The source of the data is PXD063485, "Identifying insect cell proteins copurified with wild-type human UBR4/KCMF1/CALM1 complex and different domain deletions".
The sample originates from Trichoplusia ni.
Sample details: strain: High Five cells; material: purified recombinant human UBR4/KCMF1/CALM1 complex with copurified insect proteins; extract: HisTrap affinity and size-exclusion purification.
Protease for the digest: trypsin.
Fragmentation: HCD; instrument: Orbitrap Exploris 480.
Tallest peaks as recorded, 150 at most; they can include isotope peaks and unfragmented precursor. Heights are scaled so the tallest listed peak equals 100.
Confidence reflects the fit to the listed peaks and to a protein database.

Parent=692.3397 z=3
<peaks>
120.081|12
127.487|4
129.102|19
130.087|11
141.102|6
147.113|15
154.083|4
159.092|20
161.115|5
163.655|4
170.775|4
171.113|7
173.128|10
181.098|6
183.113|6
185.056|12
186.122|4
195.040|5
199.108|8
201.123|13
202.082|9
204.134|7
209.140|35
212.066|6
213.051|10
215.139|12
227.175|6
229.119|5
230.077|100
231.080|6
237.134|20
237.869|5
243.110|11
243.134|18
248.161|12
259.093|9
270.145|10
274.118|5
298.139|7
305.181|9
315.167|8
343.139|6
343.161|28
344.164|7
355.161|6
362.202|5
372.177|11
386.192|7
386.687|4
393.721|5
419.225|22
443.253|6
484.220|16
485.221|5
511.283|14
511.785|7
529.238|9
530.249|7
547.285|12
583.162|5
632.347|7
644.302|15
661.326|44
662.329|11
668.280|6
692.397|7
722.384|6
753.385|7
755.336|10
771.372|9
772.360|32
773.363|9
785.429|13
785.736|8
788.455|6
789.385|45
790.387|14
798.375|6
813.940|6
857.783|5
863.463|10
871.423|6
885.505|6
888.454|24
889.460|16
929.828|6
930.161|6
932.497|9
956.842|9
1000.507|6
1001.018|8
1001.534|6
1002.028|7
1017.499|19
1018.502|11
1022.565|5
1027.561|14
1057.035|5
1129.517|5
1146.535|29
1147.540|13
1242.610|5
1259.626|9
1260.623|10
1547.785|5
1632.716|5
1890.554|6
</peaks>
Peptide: DNLWSSILEEVQNQGNTK (confidence 0.99)
PTMs: none
Molecular formula: C88H139N25O33
Theoretical neutral mass: 2073.9967 Da
Bond coverage: 14 of 17
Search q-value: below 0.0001
Precursor neutral mass: 2073.997 Da
Annotated peaks: 129.10 -> y1-H2O, 130.09 -> y1-NH3, 147.11 -> y1, 159.09 -> immonium W, 173.13 -> int(SI-CO), 183.11 -> int(SI-H2O), 201.12 -> int(SI), 202.08 -> a2, 212.07 -> b2-H2O, 213.05 -> b2-NH3, 215.14 -> int(LE-CO), 227.18 -> int(IL), 229.12 -> int(EV), 230.08 -> b2, 231.08 -> b2 isotope, 243.11 -> int(QN), 243.13 -> int(LE), 248.16 -> y2, 259.09 -> int(EE), 274.12 -> int(WS), 315.17 -> a3, 343.16 -> b3, 344.16 -> b3 isotope, 362.20 -> y3, 372.18 -> int(LEE), 386.19 -> y7-H2O 2+, 386.69 -> y7-NH3 2+, 419.23 -> y4, 443.25 -> int(SILE), 529.24 -> b4, 547.29 -> y5, 644.30 -> y6-NH3, 661.33 -> y6, 662.33 -> y6 isotope, 771.37 -> y7-H2O, 772.36 -> y7-NH3, 773.36 -> y7-NH3 isotope, 789.39 -> y7, 790.39 -> y7 isotope, 798.38 -> b7-H2O, 871.42 -> y8-NH3, 888.45 -> y8, 889.46 -> y8 isotope, 1017.50 -> y9, 1018.50 -> y9 isotope, 1129.52 -> y10-NH3, 1146.54 -> y10, 1147.54 -> y10 isotope, 1242.61 -> y11-NH3, 1259.63 -> y11, 1260.62 -> y11 isotope